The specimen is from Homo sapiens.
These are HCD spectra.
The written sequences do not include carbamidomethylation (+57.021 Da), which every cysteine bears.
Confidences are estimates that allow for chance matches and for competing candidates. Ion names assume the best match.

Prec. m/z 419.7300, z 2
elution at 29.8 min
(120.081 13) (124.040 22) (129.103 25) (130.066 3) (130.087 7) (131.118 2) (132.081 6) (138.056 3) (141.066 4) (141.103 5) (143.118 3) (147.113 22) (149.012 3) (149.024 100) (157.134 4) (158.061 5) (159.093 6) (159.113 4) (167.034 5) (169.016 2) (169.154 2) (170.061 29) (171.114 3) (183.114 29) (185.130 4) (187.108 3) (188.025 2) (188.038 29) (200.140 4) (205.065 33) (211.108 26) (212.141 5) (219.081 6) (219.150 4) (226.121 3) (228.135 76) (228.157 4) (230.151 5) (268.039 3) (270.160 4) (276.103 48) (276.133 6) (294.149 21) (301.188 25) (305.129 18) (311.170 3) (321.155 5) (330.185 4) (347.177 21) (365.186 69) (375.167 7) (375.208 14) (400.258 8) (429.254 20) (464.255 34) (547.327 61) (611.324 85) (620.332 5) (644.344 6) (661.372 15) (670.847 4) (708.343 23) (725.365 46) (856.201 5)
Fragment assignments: 120.08 Imm-F, 129.10 y1-H2O, 130.09 y1-NH3, 143.12 internal VA-CO, 147.11 y1, 171.11 internal VA, 200.14 a2, 211.11 b2-NH3, 219.08 internal AM(ox), 228.14 b2, 230.15 y2-CH4SO, 294.15 y2, 301.19 y3-CH4SO, 347.18 y3-H2O, 365.19 y3, 375.21 b3, 400.26 y4-CH4SO, 464.26 y4, 547.33 y5-CH4SO, 611.32 y5, 661.37 y6-CH4SO, 708.34 y6-NH3, 725.37 y6
Likeliest peptide: INFVAM(ox)K
Estimated confidence: 0.99
Calculated mass: 837.4419 Da; Error: +4.3 ppm; Cleavages seen: 6 of 6; Species: Homo sapiens